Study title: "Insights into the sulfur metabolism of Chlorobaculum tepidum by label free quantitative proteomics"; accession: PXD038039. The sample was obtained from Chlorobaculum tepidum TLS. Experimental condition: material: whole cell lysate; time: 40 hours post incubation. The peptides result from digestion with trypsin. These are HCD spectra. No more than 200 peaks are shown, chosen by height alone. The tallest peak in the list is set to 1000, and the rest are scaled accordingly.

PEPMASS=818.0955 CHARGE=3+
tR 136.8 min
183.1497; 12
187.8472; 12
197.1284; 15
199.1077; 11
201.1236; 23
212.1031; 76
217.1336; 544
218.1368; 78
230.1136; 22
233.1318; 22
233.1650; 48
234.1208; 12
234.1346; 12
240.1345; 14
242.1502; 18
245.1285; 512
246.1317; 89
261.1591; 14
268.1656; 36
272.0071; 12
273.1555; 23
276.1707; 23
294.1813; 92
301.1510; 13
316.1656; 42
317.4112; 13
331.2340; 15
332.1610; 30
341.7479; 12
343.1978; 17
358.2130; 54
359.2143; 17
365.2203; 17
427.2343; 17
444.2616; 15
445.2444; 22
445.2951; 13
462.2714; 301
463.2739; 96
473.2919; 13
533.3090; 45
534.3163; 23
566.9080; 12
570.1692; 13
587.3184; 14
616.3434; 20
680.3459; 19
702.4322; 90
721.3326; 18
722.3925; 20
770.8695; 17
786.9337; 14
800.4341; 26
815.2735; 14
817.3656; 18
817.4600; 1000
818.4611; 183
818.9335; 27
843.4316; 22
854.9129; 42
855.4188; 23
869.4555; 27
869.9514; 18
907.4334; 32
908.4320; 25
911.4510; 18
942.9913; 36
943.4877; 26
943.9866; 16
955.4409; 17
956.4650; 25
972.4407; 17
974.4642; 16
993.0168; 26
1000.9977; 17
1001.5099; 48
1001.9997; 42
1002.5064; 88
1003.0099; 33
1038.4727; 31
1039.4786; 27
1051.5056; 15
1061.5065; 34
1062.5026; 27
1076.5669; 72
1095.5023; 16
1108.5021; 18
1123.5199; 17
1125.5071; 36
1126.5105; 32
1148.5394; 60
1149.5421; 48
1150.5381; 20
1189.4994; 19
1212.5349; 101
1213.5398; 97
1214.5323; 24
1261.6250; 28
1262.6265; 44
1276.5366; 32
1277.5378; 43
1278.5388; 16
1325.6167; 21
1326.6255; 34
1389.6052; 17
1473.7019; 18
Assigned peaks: y_3 +IAK at 331.2340, y_15++ at 869.4555, y_16++ +F at 942.9913, y_19++ +PAV at 1076.5669, b_3 +ATG at 230.1136, b_4 +A at 301.1510, y_2-NH3 at 201.1236, b_3-H2O at 212.1031, a_4 at 273.1555, y_15++ iso1 at 869.9514, y_16++ iso1 at 943.4877, y_16++ iso2 at 943.9866
Putative IDs: {"ATGAPAVFWLDSNRAHDAQIIAK": "60%", "another sequence or form": "40%"}